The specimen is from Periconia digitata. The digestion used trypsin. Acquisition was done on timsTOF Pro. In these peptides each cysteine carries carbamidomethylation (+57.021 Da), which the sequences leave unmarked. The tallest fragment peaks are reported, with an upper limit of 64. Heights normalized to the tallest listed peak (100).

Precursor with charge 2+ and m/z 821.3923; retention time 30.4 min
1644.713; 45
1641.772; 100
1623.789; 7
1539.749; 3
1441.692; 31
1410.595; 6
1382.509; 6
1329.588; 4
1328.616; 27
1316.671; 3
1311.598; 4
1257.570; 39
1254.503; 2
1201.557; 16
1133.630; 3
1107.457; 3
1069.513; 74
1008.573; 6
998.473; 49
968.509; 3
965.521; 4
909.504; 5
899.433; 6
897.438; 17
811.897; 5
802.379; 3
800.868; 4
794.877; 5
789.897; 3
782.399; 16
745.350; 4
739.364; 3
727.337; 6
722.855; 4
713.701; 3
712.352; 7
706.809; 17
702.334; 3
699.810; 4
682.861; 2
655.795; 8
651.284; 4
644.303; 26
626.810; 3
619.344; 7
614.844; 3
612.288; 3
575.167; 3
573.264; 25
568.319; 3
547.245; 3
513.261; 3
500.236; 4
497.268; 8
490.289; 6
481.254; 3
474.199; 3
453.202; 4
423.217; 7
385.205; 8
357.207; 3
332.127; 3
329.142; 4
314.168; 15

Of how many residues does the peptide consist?
Number of residues: 15.

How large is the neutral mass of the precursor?
Take the m/z, subtract 1.00728, multiply what remains by 2, and you get 1640.770 Da.

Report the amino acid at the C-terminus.
That is arginine (R).

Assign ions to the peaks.
490.289 y4, 619.344 y5, 782.399 y6, 897.438 y7, 998.473 y8, 1069.513 y9, 1257.570 y11, 1328.616 y12, 1441.692 y13, 314.168 b3, 385.205 b4, 573.264 b6, 644.303 b7, 745.350 b8, 1311.598 y12-NH3, 655.795 y12-H2O^2, 712.352 y13-H2O^2, 727.337 b8-H2O, 1641.772 prec

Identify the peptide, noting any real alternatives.
AELAGMATDYETLTR (prob. 99%)

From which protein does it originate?
Up-regulated during septation protein 1 domain-containing protein (PDIGIT_LOCUS3650, A0A9W4XRZ4), residues 770 to 784.

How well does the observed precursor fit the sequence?
The computed m/z is 821.3931; the error is therefore -0.9 ppm.

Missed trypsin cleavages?
No missed cleavages.

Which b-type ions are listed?
b3, b4, b6, b7 and b8.